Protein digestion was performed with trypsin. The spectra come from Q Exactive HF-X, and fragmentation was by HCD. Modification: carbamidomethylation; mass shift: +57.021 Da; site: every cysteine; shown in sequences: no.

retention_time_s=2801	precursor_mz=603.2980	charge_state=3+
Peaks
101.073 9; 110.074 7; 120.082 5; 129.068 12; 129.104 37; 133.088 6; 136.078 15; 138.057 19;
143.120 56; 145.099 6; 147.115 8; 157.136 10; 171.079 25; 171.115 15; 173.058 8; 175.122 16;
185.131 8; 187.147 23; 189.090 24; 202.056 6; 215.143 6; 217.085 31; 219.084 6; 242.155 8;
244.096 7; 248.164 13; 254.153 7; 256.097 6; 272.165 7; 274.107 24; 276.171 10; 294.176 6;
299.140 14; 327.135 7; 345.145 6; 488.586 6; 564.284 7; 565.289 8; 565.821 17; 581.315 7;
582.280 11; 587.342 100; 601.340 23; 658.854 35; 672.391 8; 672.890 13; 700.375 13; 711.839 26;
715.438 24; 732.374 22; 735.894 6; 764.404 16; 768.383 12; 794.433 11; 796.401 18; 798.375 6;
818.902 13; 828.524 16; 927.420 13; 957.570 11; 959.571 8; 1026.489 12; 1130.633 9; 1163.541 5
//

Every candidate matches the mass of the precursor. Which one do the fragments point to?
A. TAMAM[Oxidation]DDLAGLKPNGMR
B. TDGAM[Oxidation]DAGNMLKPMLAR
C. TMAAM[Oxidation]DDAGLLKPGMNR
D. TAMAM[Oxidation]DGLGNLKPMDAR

Best fit: B
b and y ions matched to peaks: 1 for A, 15 for B, 1 for C and 1 for D.

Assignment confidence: very strong
Identified fragments:
175.122 → y1
587.342 → y5
294.176 → y5++
715.438 → y6
828.524 → y7
959.571 → y8
1130.633 → y10
565.821 → y10++
601.340 → y11++
658.854 → y12++
732.374 → y13++
796.401 → y15++
217.085 → b2
274.107 → b3
345.145 → b4
700.375 → y13-CH4SO++
764.404 → y15-CH4SO++
256.097 → b3-H2O
327.135 → b4-H2O
189.090 → a2
101.073 → int(GA-CO)
129.068 → int(GA)
157.136 → int(LA-CO)
173.058 → int(DG)
185.131 → int(LA)
219.084 → int(AM[Oxidation])
244.096 → int(DGA)
Further peaks fit a co-eluting peptide: GITISTAHVEYETETR/3 at m/z 602.98, with b2 171.115, b3 272.165, y2 276.171, y6 798.375, y7 927.420, y8 1026.489